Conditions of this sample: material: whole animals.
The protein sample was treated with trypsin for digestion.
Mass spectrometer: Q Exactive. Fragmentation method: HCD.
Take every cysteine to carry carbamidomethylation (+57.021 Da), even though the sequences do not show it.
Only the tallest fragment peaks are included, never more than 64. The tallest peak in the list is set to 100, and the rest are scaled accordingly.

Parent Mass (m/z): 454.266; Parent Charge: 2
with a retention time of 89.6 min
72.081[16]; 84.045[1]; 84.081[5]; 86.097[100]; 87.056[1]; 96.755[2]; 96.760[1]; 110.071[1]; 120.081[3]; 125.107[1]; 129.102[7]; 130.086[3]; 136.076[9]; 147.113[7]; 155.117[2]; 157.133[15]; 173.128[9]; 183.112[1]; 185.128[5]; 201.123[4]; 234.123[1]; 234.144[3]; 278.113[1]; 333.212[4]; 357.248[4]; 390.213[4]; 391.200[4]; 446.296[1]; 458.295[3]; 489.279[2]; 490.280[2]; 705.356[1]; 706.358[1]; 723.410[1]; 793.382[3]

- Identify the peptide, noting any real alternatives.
  LANYIVSK, 99%

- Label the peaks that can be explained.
  m/z 147.113: y1
m/z 234.144: y2
m/z 333.212: y3
m/z 446.296: y4
m/z 723.410: y6
m/z 185.128: b2
m/z 129.102: y1-H2O
m/z 130.086: y1-NH3
m/z 157.133: a2
m/z 278.113: internal NY
m/z 391.200: internal NYI
m/z 72.081: Imm-V
m/z 84.081: Imm-K-NH3
m/z 86.097: Imm-L/I
m/z 87.056: Imm-N
m/z 136.076: Imm-Y

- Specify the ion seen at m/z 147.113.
  That peak, m/z 147.113, is y1: the last residue (K), charge 1+.

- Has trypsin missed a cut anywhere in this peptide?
  None present.